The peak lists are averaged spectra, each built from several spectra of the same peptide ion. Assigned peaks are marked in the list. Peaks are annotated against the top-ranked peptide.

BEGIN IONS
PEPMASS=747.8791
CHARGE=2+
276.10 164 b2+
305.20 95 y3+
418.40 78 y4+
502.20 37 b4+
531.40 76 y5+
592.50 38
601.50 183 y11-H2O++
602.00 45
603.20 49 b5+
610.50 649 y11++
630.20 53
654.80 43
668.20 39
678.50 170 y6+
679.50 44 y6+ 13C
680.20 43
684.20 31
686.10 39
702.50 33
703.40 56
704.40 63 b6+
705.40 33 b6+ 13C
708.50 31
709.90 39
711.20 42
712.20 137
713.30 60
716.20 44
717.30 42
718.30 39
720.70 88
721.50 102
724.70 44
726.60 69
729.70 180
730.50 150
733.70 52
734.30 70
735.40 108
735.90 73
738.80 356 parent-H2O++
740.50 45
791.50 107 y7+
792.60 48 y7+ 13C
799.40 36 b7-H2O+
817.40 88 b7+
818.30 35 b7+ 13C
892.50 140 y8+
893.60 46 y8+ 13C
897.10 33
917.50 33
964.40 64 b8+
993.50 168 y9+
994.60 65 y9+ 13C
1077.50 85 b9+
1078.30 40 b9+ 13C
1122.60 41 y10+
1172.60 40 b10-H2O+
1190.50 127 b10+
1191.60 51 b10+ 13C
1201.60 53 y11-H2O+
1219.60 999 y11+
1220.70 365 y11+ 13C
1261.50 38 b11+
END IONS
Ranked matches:
  C(+57.02)DPETTLFLIASK 99%
Mods: carbamidomethylation on C1
Molecular formula: C66H107N15O22S
Calculated monoisotopic mass: 1493.7436 Da
Matched intensity: 71%
Protein: Glucose-6-phosphate isomerase (pgi1, P78917)
Protein positions: 204-216
Species: Schizosaccharomyces pombe

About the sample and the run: Species sampled: Schizosaccharomyces pombe. Peptides were fragmented with CID. Low-resolution MS/MS; allow 0.5 m/z on fragment masses.